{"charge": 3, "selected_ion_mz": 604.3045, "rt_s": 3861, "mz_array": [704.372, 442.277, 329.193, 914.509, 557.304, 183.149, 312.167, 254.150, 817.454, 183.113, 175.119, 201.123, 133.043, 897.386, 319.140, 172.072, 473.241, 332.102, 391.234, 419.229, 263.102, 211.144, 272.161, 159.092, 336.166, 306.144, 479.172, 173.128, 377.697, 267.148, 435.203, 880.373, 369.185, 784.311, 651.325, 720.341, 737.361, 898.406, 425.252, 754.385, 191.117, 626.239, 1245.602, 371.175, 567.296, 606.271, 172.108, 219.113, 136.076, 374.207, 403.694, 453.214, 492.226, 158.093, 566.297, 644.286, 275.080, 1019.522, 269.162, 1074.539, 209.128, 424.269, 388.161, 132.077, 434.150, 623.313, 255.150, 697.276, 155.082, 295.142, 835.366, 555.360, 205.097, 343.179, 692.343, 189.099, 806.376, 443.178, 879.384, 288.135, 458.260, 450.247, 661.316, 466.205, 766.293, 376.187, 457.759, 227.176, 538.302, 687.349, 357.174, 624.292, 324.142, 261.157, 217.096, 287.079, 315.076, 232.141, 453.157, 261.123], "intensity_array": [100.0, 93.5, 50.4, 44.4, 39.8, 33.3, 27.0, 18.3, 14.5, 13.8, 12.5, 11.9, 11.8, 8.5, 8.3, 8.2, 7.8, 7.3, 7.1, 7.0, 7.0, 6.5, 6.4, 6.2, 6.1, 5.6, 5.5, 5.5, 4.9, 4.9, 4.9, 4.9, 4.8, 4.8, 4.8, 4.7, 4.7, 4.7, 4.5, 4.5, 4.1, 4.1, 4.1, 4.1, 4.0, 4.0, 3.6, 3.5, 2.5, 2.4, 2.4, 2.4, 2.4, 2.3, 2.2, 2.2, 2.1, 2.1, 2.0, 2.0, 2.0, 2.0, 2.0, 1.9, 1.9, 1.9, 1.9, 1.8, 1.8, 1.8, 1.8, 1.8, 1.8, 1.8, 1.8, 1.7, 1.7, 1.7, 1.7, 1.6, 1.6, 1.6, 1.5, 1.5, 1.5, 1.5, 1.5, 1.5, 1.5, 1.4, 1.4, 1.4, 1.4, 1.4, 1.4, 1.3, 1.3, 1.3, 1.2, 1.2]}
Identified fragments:
175.119,y1
232.141,y2
329.193,y3
442.277,y4
557.304,y5
704.372,y6
817.454,y7
914.509,y8
457.759,y8^2+
1074.539,y9
1245.602,y11
201.123,b2
272.161,b3
419.229,b4
566.297,b5
623.313,b6
737.361,b7
897.386,b8
158.093,y1-17
312.167,y3-17
424.269,y4-18
425.252,y4-17
687.349,y6-17
183.113,b2-18
254.150,b3-18
720.341,b7-17
879.384,b8-18
880.373,b8-17
173.128,a2
391.234,a4
538.302,a5
155.082,int. PG
172.072,int. GN
183.149,int. PI-28
191.117,int. AF-28
205.097,int. FG
211.144,int. PI
219.113,int. AF
263.102,int. FD
267.148,int. FF-28
275.080,int. NC[Carbamidomethyl]
288.135,int. SAF-18
295.142,int. FF
306.144,int. SAF
319.140,int. FGN
332.102,int. GNC[Carbamidomethyl]
371.175,int. C[Carbamidomethyl]PI
376.187,int. IFD
453.214,int. SAFF
466.205,int. FFGN
473.241,int. PIFD
479.172,int. FGNC[Carbamidomethyl]
133.043,Imm-C(cam)
458.260,y8^2+ isotope
Likeliest peptide: LSAFFGNC[Carbamidomethyl]PIFDIPGR
How sure: 0.99
Other contenders: none close
Mods: carbamidomethylation on C8
Formula: C84H123N21O22S
Calculated monoisotopic mass: 1809.8872 Da
Precursor error: +2.5 ppm
Taxon: Homo sapiens

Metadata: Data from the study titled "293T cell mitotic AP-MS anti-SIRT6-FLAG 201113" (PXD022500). Sampled organism(s): Homo sapiens. Proteins were subjected to digestion with trypsin. MS2 spectra: HCD, acquired on Q Exactive HF.